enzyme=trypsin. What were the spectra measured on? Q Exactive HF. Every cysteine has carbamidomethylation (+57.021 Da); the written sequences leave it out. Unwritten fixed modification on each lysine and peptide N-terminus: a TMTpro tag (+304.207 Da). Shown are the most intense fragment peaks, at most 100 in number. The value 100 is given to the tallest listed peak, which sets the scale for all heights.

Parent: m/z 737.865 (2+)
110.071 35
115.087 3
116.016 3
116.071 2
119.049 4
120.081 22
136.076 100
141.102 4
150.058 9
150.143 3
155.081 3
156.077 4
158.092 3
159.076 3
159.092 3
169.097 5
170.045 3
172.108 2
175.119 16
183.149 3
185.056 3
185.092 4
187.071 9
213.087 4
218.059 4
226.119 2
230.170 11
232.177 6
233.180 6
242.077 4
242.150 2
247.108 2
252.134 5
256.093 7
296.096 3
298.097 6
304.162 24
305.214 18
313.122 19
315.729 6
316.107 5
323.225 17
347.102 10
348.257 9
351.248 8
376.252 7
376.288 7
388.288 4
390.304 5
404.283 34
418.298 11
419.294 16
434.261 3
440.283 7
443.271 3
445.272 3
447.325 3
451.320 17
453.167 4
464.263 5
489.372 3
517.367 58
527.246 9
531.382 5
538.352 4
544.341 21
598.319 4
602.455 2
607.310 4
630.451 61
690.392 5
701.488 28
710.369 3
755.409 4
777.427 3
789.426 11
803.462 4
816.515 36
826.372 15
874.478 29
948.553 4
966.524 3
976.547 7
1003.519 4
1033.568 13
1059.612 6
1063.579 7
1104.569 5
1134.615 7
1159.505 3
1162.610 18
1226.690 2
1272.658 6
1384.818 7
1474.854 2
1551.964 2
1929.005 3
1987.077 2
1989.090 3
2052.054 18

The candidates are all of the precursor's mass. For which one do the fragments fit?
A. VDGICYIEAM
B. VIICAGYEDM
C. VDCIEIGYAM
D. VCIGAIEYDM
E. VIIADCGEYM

E (VIIADCGEYM). Match counts for b and y ions: 2 for A, 4 for B, 2 for C, 2 for D and 10 for E.

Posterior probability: 99%
Peak assignments: Y immonium (136.076) | y1 (150.058) | AD-28 internal (159.076) | AD internal (187.071) | CG internal (218.059) | intact tag (305.214) | y2 (313.122) | ADC internal (347.102) | a1 (376.288) | b1 (404.283) | a2 (489.372) | b2 (517.367) | a3 (602.455) | b3 (630.451) | b4 (701.488) | b5 (816.515) | a6 (948.553) | b6 (976.547) | b7 (1033.568) | a8 (1134.615) | b8 (1162.610)